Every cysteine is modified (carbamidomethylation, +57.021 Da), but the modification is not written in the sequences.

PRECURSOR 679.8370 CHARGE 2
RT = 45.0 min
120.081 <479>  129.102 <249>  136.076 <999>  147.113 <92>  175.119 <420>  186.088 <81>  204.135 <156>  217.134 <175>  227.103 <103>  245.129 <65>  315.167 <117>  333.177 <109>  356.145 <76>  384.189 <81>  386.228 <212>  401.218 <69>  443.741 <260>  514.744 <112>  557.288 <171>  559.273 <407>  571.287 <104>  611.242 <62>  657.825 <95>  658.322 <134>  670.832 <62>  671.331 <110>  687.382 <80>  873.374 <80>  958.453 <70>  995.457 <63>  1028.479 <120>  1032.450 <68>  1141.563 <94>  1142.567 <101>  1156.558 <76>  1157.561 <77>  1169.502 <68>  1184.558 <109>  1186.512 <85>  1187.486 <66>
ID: ANTADDRITPER
Certainty: 0.85
Alternatives: none of these (0.15)
Calculated monoisotopic mass: 1357.6586 Da
Precursor error: +0.6 ppm
Matched intensity: 26%
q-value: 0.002
Peptide ends: one end was not made by the enzyme
Fragment ions: 175.119 y1; 401.218 y3; 386.228 y6²⁺; 443.741 y7²⁺; 186.088 b2; 958.453 b9; 1184.558 b11; 384.189 y3-NH3; 1156.558 y10-NH3; 670.832 parent-H2O²⁺; 671.331 parent-NH3²⁺; 1157.561 y10-NH3 13C

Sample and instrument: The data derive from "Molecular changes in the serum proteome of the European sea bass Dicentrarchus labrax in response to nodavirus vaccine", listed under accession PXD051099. Sampled organism(s): Dicentrarchus labrax. Experimental condition: material: blood serum. enzyme=trypsin. Analysis was carried out on Orbitrap Exploris 480.